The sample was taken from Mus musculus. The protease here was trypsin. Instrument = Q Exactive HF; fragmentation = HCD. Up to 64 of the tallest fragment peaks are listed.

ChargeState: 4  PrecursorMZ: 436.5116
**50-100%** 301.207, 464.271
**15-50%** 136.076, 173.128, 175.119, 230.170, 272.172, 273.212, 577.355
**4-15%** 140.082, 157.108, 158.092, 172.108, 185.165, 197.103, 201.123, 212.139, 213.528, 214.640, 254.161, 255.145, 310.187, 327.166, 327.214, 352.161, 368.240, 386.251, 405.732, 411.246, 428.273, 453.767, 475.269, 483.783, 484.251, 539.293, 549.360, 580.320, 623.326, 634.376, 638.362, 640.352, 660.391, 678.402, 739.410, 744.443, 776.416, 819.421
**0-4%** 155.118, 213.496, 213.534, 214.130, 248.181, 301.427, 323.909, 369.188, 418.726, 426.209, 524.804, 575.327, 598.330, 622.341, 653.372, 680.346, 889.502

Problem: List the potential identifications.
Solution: (tmt)-AYLTVLGRPDRPR, 99%

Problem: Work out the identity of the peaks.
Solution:
- imm Y, 136.076
- y1-H2O, 157.108
- y1-NH3, 158.092
- int TV-CO, 173.128
- y1, 175.119
- int TV, 201.123
- int GR, 214.130
- y3++, 214.640
- intact tag, 230.170
- y2-H2O, 254.161
- y2-NH3, 255.145
- y2, 272.172
- a1, 273.212
- b1, 301.207
- int LGR, 327.214
- int RPD, 369.188
- y3-NH3, 411.246
- y7-NH3++, 418.726
- int GRPD, 426.209
- y3, 428.273
- b2, 464.271
- y8-NH3++, 475.269
- y8++, 483.783
- y9-NH3++, 524.804
- a3, 549.360
- y10-NH3++, 575.327
- b3, 577.355
- y5-H2O, 622.341
- y5-NH3, 623.326
- y5, 640.352
- b4-H2O, 660.391
- b4, 678.402

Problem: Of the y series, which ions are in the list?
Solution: y1, y2, y3, y5 and y8.

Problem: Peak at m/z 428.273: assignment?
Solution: It is y3 at m/z 428.273: the last 3 residues (RPR), charge 1+.

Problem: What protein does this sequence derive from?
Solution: MKIAA0756 protein (Nfasc, Q6ZQ54), residues 693 to 705.

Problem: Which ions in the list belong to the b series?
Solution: b1, b2, b3 and b4.